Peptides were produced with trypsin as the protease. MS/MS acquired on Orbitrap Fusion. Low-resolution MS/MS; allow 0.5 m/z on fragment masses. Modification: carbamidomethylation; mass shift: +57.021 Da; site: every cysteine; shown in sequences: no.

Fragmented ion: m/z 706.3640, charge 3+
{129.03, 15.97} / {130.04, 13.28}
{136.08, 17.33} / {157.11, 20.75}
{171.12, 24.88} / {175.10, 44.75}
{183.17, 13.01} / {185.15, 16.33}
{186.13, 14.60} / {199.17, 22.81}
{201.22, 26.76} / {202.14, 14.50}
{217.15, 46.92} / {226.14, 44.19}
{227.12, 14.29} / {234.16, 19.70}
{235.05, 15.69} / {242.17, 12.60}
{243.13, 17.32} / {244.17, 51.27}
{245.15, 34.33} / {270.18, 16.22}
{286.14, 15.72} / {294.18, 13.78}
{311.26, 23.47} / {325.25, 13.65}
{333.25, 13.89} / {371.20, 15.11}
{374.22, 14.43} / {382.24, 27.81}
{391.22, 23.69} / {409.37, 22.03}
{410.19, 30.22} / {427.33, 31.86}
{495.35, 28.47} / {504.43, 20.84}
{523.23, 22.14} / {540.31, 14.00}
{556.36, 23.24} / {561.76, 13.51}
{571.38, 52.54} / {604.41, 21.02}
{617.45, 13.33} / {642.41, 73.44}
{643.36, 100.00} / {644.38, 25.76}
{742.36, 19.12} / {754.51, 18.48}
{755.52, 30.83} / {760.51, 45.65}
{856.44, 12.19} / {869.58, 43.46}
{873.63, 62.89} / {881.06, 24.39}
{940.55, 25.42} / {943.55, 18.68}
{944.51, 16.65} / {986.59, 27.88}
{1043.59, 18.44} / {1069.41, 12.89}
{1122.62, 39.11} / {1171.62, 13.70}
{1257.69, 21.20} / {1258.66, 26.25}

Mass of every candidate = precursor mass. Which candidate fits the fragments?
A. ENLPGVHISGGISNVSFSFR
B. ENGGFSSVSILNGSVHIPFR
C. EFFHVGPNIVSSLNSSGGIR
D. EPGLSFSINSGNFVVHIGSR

Best fit: A

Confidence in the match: confident, 99%
Peak annotations:
157.11,y_1-18
175.10,y_1
226.14,b_2-18
244.17,b_2
374.22,b_7^2
391.22,y_3-18
409.37,y_3
556.36,y_4
643.36,y_5
644.38,y_5 iso1
742.36,y_6
754.51,y_14^2
856.44,y_7
881.06,y_17^2
943.55,y_8
1043.59,b_11-18
1257.69,y_12